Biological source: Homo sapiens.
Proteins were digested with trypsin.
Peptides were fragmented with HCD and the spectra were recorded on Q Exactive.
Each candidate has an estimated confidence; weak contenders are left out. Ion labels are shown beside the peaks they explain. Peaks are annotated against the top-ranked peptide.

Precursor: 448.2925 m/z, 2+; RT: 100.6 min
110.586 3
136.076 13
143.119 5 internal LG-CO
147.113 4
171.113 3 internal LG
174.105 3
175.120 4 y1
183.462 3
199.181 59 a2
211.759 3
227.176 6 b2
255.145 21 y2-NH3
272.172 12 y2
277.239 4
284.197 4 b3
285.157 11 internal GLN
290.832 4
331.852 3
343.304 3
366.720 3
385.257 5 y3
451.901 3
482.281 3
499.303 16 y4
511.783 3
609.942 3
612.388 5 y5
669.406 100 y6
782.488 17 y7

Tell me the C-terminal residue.
Arginine [R].

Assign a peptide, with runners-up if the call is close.
LLGLNLPR, 99%